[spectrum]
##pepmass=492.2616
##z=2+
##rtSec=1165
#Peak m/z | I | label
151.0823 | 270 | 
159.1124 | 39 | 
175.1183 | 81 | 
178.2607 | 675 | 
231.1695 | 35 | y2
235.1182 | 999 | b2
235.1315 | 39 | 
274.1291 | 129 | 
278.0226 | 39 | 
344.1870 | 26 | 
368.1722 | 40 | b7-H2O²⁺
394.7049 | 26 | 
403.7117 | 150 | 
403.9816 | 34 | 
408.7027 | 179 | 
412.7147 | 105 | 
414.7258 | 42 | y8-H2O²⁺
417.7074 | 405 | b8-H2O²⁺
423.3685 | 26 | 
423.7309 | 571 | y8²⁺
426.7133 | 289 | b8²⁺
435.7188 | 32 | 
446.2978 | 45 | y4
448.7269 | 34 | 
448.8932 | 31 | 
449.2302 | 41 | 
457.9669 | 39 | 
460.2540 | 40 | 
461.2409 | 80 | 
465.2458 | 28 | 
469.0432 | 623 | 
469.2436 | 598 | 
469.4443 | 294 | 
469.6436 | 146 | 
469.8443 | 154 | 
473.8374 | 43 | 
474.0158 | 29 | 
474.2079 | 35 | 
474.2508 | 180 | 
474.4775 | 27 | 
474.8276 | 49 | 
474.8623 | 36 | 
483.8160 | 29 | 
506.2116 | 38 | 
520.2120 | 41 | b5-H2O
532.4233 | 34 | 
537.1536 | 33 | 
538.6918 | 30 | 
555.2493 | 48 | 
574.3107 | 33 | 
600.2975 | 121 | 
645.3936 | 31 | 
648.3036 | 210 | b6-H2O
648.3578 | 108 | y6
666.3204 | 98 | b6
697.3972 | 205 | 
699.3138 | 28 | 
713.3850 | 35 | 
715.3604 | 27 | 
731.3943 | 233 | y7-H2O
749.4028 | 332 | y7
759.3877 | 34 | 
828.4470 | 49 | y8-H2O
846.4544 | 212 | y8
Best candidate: HPTSDKSVL
Match probability: 0.99
Modified residues: none
Elemental formula: C42H70N12O15
Theoretical neutral mass: 982.5084 Da
Share of listed intensity explained: 42%
Protein match: Nesprin-1 (SYNE1, Q8NF91)
Protein's organism: Homo sapiens
Residues the ladder does not order: S4-D5

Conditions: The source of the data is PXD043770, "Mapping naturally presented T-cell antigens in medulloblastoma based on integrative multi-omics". Biological source: Homo sapiens. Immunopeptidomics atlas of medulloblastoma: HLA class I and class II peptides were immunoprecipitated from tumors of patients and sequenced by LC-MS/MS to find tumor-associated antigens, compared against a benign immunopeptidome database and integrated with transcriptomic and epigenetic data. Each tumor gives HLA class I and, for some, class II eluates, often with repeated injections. Experimental condition: material: brain tumor tissue; clinical group: medulloblastoma; extract: HLA class I immunoprecipitation (W6/32). These are peptides measured without any protease digest. Peptides were fragmented with CID and the spectra were recorded on Orbitrap Fusion Lumos.